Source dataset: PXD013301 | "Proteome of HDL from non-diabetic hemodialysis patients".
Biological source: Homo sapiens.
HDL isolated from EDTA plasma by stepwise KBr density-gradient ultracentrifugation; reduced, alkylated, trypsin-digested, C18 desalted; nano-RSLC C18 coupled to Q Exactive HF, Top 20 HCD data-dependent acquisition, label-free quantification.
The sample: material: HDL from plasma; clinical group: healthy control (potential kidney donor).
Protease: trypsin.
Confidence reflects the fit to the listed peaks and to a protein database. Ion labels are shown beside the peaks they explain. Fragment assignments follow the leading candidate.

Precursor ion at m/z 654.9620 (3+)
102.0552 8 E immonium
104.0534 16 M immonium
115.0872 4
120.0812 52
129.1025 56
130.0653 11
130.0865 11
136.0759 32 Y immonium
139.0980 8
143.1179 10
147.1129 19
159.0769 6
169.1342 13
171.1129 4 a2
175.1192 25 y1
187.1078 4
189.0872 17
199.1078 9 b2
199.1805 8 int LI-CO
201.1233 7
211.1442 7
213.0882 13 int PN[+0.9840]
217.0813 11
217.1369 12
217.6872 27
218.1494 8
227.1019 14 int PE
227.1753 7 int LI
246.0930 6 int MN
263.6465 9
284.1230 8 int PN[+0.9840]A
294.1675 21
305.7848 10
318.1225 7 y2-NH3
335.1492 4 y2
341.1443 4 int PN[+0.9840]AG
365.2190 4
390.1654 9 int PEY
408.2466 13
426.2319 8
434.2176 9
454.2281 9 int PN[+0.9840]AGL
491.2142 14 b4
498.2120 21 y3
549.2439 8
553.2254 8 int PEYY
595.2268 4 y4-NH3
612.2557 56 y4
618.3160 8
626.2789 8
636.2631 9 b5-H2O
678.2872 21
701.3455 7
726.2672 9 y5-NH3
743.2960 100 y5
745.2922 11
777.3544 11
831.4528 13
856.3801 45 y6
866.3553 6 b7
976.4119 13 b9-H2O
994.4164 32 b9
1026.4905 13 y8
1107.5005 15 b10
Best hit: TPEYYPN[+0.9840]AGLIMNYC[+57.0215]R [probable]
Modifications: deamidation on N7 and carbamidomethylation on C15
Formula: C87H127N21O27S2
Calculated mass: 1961.8652 Da
Precursor mass error: -0.5 ppm
Cleavages seen: 11 of 15
Protein match: Apolipoprotein(a) (LPA, P08519)
Species: Homo sapiens
Neutral mass: 1961.864 Da
Order taken from the database: T1-P2, E3-Y4, Y5-N7